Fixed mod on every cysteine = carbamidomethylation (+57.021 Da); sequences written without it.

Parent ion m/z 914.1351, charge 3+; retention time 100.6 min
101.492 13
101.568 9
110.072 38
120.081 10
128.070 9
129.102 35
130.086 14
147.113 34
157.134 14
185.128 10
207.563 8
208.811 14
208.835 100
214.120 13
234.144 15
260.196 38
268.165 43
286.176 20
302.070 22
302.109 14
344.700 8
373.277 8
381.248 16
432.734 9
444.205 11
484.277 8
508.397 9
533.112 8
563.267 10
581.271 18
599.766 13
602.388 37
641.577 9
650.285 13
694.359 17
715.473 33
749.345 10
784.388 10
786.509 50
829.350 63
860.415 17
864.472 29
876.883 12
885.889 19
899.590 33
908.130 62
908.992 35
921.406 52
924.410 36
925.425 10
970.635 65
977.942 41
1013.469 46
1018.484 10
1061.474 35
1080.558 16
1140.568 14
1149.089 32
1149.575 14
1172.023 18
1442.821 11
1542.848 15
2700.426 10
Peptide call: ATGDVHIDDHHTNEDIALAIGTALLK
Certainty: confident
Close rivals: nothing close
Modified residues: none; Formula: C118H190N34O41; Calculated mass: 2739.3828 Da; Intensity explained: 70%; Cleavages seen: 16 of 25; Measured neutral mass: 2739.383 Da; Order not fixed by the main ion series: A1-V5, N13-D15, G21-A23
Peak annotations: immonium H (110.072), y1-H2O (129.102), y1-NH3 (130.086), y1 (147.113), internal-IA-CO (157.134), internal-IA (185.128), y2 (260.196), internal-TAL-H2O (268.165), internal-TAL (286.176), y3 (373.277), b5 (444.205), b6-H2O (563.267), b6 (581.271), b11^2 (599.766), y6 (602.388), b12^2 (650.285), b7 (694.359), y7 (715.473), y8 (786.509), b15^2 (829.350), b16-H2O^2 (876.883), b16^2 (885.889), y9 (899.590), precursor-H2O^3 (908.130), y17^2 (908.992), b17^2 (921.406), b9 (924.410), y10 (970.635), b18^2 (977.942), b19^2 (1013.469), b10 (1061.474), y20^2 (1080.558), y21-NH3^2 (1140.568), y21^2 (1149.089), y15 (1542.848)

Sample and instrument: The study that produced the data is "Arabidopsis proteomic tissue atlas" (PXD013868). Sample: Arabidopsis thaliana. Proteins were subjected to digestion with trypsin. Which instrument and fragmentation? Q Exactive HF and HCD.